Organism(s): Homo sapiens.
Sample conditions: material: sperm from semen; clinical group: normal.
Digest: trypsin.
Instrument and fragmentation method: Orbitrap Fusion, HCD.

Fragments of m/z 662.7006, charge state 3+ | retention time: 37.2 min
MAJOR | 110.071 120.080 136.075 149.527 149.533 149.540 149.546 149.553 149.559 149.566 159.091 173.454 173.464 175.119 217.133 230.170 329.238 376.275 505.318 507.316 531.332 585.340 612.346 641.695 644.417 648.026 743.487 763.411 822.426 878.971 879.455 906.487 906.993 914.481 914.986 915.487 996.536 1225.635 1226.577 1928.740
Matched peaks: 175.119 y1 +R; 763.411 y6; 822.426 y14(2+); 531.332 b3 +(tmt)-LTS; 644.417 b4 +L; 743.487 b5 +V; 1226.577 y10-NH3; 120.080 immonium F; 230.170 cleaved tag
Suggested sequence: (tmt)-LTSLVPFVDAFQLER and a sodium ion in place of a proton (+21.982 Da), position not fixed by the fragments
Est. probability: 40%
Next best: other (confidence 60%)